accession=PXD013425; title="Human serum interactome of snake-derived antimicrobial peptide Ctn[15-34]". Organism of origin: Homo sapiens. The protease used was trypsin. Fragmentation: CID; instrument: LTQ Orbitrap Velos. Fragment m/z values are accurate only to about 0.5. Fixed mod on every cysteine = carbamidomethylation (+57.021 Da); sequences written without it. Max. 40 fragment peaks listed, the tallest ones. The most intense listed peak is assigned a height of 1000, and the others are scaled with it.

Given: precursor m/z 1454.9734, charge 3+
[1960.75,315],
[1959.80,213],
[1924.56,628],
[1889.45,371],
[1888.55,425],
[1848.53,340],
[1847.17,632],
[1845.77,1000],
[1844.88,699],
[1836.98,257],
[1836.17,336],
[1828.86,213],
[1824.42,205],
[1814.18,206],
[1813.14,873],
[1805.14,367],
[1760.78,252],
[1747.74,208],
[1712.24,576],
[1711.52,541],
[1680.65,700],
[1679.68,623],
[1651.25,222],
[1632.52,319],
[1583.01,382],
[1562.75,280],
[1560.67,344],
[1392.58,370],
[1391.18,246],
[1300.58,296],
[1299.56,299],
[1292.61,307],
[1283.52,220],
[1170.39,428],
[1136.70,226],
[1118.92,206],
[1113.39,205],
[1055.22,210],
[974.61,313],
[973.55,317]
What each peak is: y9 = 973.55; y10 +Y = 1136.70; y11 +Y = 1299.56; y13 +NF = 1560.67; y17(2+) = 1055.22; y26(2+) = 1583.01; y27(2+) +V = 1632.52; y29(2+) +GT = 1711.52; y30(2+) +V = 1760.78; y32(2+) +PA = 1844.88; y33(2+) +S = 1888.55; y35(2+) +AA = 1959.80; b23-18(2+) = 1118.92; y11 isotope = 1300.58
Proposed peptide: GISTSAASPAVGTVGM(ox)DM(ox)DEDDDFSKWNFYYSPQSSPDKK
Reliability: 0.90
Next best: none close
Explained intensity: 31% | Bond coverage: 12 of 39 | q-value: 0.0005 | Organism: Homo sapiens | Precursor neutral mass: 4361.898 Da | Order taken from the database: G1-S5, P9-A10, G12-T13, G15-D23, F24-W27, N28-F29, S32-K40